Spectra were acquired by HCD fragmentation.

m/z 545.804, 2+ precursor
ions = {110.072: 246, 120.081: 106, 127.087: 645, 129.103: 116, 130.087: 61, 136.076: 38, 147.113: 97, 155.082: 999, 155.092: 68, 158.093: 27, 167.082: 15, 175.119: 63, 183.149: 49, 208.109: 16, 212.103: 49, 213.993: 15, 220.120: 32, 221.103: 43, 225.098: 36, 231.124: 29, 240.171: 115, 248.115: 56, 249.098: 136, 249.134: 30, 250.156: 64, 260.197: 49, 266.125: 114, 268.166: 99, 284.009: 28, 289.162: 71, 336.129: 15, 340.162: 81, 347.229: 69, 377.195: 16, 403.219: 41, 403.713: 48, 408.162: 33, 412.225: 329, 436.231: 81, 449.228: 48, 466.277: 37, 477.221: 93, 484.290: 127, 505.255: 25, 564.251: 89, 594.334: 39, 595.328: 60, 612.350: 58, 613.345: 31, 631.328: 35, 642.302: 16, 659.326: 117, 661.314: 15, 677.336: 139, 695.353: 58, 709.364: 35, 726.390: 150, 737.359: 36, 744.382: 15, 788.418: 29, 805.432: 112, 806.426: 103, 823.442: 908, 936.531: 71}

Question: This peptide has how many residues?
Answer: It has 10 residues.

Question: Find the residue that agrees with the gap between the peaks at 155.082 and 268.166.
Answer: Observed 113.084, residue mass 113.084, matched to leucine or isoleucine (L/I).

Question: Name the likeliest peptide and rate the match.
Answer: GPLPNQHSLK - 99%

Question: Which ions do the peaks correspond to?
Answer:
147.113 → y1
260.197 → y2
347.229 → y3
484.290 → y4
612.350 → y5
726.390 → y6
823.442 → y7
412.225 → y7^2
936.531 → y8
155.082 → b2
268.166 → b3
744.382 → b7
129.103 → y1-H2O
130.087 → y1-NH3
466.277 → y4-H2O
594.334 → y5-H2O
709.364 → y6-NH3
805.432 → y7-H2O
403.219 → y7-H2O^2
403.713 → y7-NH3^2
250.156 → b3-H2O
127.087 → a2
240.171 → a3
212.103 → internal PN
225.098 → internal HS
266.125 → internal QH
340.162 → internal PNQ
477.221 → internal PNQH
564.251 → internal PNQHS
677.336 → internal PNQHSL
110.072 → immonium H

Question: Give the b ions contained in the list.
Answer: b2, b3 and b7.

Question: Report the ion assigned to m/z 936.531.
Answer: m/z 936.531 is assigned as y8, that is, the last 8 residues (LPNQHSLK), charge 1+.